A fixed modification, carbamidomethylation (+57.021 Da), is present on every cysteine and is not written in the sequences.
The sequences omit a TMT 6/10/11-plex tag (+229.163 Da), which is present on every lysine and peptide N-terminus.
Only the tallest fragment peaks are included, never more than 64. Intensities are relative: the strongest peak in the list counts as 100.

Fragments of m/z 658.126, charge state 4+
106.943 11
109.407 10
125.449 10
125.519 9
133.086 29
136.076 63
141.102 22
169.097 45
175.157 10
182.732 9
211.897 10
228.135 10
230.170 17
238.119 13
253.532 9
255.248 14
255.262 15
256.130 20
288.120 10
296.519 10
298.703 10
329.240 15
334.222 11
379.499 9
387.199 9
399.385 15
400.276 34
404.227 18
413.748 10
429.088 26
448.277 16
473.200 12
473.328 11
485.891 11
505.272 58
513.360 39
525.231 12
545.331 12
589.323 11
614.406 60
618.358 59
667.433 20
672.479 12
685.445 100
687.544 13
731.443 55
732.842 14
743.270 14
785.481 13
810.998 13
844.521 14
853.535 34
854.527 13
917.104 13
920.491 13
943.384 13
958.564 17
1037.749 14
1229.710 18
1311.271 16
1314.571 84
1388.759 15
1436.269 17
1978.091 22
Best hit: GIITAPAYPASEASLNIIITGATR (0.99)
Modified residues: only the fixed ones | Chemical formula: C115[13C]4H198N29[15N]O36 | Monoisotopic mass: 2628.4690 Da | Share of listed intensity explained: 54% | Cleavages seen: 12 of 23 | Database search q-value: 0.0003 | Source protein: Hydroxysteroid (11-beta) dehydrogenase 1-like a (A0A3Q2EB19) | Species: Cyprinodon variegatus | Order not shown by the fragments: G1-I2, P6-A7, Y8-E12, A13-L15, G21-R24
Interpreted peaks: [(136.08, "imm Y"), (141.10, "internal-AP-CO"), (169.10, "internal-AP"), (228.14, "internal-LN"), (230.17, "whole tag"), (238.12, "internal-PAS-H2O"), (256.13, "internal-PAS"), (288.12, "internal-ASE"), (387.20, "y4-NH3"), (400.28, "b2"), (404.23, "y4"), (505.27, "y5"), (513.36, "b3"), (614.41, "b4"), (618.36, "y6"), (667.43, "b5-H2O"), (685.45, "b5"), (731.44, "y7"), (844.52, "y8"), (853.54, "b7"), (958.56, "y9"), (1229.71, "y12")]

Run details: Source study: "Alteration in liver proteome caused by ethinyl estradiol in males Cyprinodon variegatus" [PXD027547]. The sample material stems from Cyprinodon variegatus. Recorded for this sample: run type: fraction series; material: liver; sex: male; TMT mix: 5 ethinyl estradiol 100 ng/L pools and 5 solvent control (DMSO) pools; time: 7 days exposure. Enzyme used for proteolysis: trypsin. MS instrument: LTQ Orbitrap Elite.